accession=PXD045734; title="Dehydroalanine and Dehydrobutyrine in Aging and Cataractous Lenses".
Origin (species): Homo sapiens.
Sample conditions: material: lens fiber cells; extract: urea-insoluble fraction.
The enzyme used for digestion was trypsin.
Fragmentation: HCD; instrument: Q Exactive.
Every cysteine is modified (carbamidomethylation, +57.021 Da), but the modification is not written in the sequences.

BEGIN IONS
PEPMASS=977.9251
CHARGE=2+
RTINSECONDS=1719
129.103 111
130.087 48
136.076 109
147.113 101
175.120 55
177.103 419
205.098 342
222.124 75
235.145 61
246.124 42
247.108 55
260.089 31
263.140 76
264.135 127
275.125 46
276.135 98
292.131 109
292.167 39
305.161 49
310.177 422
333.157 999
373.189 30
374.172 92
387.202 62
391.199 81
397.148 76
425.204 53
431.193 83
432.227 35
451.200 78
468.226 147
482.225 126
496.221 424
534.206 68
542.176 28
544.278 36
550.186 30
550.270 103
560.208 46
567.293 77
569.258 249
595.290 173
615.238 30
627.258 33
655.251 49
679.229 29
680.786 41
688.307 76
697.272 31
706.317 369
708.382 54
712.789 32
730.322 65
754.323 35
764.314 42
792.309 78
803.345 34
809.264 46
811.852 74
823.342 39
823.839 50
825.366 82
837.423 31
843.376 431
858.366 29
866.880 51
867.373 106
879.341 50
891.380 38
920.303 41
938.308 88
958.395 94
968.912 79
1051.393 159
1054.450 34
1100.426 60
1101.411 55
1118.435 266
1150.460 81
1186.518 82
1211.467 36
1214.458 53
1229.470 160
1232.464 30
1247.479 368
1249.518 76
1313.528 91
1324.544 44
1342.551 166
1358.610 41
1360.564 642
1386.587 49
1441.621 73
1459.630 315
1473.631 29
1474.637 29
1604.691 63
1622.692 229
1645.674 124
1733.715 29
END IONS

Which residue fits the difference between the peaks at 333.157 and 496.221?
The observed gap, 163.064, agrees with the residue mass of tyrosine (Y), 163.063.

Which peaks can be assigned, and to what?
129.103 is y1-H2O; 130.087 is y1-NH3; 136.076 is Imm-Y; 147.113 is y1; 177.103 is a2; 205.098 is b2; 235.145 is YV-CO internal; 260.089 is SGD internal; 263.140 is YV internal; 264.135 is QY-CO internal; 275.125 is HH internal; 276.135 is FQ internal; 292.131 is QY internal; 292.167 is y2-H2O; 305.161 is a3; 310.177 is y2; 333.157 is b3; 391.199 is QYV internal; 397.148 is HSGD internal; 425.204 is y3; 468.226 is a4; 482.225 is y4; 496.221 is b4; 550.186 is CDHH internal; 567.293 is a5; 569.258 is y5; 595.290 is b5; 615.238 is y10-H2O++; 680.786 is y11++; 688.307 is y6-H2O; 706.317 is y6; 730.322 is y12++; 803.345 is y13-NH3++; 811.852 is y13++; 823.342 is b14++; 823.839 is b14++ iso1; 825.366 is y7-H2O; 837.423 is b7; 843.376 is y7; 866.880 is y14-H2O++; 867.373 is y14-NH3++; 968.912 is prec-H2O++; 1100.426 is y9-H2O; 1101.411 is y9-NH3; 1118.435 is y9; 1229.470 is y10-H2O; 1247.479 is y10; 1342.551 is y11-H2O; 1360.564 is y11; 1386.587 is b11; 1441.621 is y12-H2O; 1459.630 is y12; 1473.631 is b12; 1474.637 is b12 iso1; 1604.691 is y13-H2O; 1622.692 is y13; 1645.674 is b14; 1733.715 is y14-NH3

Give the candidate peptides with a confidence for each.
{"GFQYVLECDHHSGDYK": "99%"}

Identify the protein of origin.
Beta-crystallin A4 (CRYBA4, P53673), residues 159 to 174.

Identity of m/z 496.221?
You are looking at b4 at m/z 496.221, which corresponds to the first 4 residues (GFQY), charge 1+.